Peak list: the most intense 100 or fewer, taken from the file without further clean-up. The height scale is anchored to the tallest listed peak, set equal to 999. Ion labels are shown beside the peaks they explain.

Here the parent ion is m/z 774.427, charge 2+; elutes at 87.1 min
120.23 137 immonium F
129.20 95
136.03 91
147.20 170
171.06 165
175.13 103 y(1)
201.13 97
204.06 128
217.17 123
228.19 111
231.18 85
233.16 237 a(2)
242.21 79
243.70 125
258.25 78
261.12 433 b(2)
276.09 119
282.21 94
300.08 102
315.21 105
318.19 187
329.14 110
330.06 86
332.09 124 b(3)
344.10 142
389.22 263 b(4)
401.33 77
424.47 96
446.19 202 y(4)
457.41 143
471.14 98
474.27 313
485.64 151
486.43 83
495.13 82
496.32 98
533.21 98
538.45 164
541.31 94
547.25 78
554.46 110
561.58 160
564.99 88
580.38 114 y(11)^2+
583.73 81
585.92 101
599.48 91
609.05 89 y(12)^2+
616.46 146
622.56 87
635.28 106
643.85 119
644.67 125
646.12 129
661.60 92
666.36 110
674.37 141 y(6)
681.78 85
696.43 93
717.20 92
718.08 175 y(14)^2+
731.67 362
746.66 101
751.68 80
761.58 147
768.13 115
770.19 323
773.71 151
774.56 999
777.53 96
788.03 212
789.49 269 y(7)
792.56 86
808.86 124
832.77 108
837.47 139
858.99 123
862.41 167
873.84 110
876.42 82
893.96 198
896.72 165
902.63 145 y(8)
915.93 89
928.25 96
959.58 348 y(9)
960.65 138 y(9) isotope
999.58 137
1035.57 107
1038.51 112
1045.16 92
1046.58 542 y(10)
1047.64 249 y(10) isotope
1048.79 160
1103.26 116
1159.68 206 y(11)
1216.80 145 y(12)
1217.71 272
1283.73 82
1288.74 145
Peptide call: LFAGLSGLDLDATVR
Confidence in the match: high
Other contenders: none in contention
Mods: none | Matched intensity: 27% | Bond coverage: 11 of 14 | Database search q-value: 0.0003 | Observed mass: 1546.839 Da

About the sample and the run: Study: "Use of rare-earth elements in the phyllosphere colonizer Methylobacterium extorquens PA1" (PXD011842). Taxonomy: Methylorubrum extorquens PA1. Recorded for this sample: strain: PA1; material: bacterial cells. enzyme=trypsin. Spectra were recorded on Orbitrap Fusion using HCD fragmentation. Fragment m/z values are accurate only to about 0.5.